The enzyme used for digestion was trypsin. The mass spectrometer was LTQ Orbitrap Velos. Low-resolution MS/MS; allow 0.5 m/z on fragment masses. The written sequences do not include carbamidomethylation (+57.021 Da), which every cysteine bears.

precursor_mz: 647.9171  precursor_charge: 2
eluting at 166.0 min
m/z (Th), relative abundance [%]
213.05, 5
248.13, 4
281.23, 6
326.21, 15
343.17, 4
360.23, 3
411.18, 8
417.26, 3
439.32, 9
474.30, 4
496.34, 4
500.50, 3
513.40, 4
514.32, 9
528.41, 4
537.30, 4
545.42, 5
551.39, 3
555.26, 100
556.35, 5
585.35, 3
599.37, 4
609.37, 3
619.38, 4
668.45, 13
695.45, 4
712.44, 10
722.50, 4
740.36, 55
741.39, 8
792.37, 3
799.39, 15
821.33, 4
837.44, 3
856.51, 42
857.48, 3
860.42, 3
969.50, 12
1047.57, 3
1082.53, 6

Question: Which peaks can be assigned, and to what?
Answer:
248.13 y(2) +TK
555.26 y(5) +PPI
668.45 y(6) +L
799.39 y(7) +M
856.51 y(8) +G
969.50 y(9) +I
1082.53 y(10) +L
213.05 b(2) +VL
326.21 b(3) +L
439.32 b(4) +I
496.34 b(5) +G
740.36 b(7) +ML
837.44 b(8) +P
1047.57 b(10) +PI
343.17 y(3)-H2O
537.30 y(5)-H2O
609.37 b(6)-H2O
722.50 b(7)-H2O
411.18 a(4)
599.37 a(6)
712.44 a(7)
556.35 y(5) isotope
741.39 b(7) isotope
857.48 y(8) isotope

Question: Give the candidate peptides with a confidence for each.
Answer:
1. VLLIGMLPPITK, very high

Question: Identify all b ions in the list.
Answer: b2, b3, b4, b5, b7, b8 and b10.

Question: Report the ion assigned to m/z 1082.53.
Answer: The ion y(10) gives the peak at m/z 1082.53; it corresponds to the last 10 residues (LIGMLPPITK), charge 1+.

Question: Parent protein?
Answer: Dynein axonemal light chain 1 (CGC20_11910, A0A3Q8IC25), residues 45 to 56.

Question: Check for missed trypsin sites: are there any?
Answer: The peptide contains none.